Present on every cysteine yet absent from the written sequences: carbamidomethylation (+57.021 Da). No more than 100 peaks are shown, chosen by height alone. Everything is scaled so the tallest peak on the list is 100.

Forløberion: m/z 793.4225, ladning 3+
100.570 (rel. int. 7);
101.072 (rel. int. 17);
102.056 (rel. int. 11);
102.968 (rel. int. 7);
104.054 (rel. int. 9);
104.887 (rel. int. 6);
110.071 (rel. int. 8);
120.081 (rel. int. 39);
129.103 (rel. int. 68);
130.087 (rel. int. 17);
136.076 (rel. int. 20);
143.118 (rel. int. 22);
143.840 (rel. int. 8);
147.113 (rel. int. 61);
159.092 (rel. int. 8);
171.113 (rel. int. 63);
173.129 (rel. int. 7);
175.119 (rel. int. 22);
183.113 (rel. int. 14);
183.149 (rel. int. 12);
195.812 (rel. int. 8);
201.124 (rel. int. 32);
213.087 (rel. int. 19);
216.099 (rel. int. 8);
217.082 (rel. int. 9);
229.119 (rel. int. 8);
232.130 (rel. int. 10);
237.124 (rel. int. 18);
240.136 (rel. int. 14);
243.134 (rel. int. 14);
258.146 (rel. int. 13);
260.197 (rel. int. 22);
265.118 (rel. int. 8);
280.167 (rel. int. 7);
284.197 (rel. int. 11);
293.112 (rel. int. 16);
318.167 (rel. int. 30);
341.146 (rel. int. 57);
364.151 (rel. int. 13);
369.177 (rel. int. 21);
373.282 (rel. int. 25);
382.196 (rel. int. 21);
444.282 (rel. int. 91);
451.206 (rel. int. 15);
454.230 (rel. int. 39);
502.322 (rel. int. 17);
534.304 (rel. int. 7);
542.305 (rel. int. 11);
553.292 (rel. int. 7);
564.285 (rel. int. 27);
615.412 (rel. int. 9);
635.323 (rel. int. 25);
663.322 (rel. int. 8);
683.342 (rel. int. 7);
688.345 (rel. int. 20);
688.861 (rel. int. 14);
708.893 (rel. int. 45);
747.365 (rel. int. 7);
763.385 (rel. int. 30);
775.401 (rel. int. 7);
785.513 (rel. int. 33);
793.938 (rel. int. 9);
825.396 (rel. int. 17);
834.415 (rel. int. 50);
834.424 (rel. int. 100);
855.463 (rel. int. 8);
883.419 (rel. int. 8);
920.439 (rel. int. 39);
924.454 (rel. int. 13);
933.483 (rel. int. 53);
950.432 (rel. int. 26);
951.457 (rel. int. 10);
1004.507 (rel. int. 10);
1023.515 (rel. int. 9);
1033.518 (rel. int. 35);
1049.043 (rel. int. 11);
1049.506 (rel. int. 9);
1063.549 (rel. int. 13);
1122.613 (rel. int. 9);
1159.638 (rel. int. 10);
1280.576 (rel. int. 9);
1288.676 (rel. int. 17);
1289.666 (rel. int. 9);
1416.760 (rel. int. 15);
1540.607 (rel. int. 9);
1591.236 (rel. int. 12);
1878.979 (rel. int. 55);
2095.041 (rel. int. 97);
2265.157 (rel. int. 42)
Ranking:
1. LGLSEYEAVKEMQDGILELIK: 99%
Mods: none; Theoretical neutral mass: 2377.2451 Da; Error: +0.3 ppm; Matched intensity: 38%; Backbone bonds with an ion: 15 of 20; Order taken from the database: E7-V9, M12-D14, G15-I16
Explained peaks: 101.072: immonium Q, 102.056: immonium E, 104.054: immonium M, 129.103: y1-H2O, 130.087: y1-NH3, 136.076: immonium Y, 143.118: a2, 147.113: y1, 171.113: b2, 240.136: internal GLS-H2O, 258.146: internal GLS, 260.197: y2, 284.197: b3, 364.151: internal YEA, 373.282: y3, 502.322: y4, 615.412: y5, 663.322: b6, 708.893: y12²⁺, 785.513: y7, 1004.507: y17²⁺, 1159.638: y10, 1288.676: y11, 1416.760: y12, 1878.979: y16, 2095.041: y18, 2265.157: y20

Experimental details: Sampled organism(s): Trypanosoma brucei. Conditions of this sample: material: cells; time: bloodstream form. Protease for the digest: trypsin. The mass spectrometer used for acquisition was Q Exactive. Fragments with a clear isotope pattern were recalculated as singly charged ions.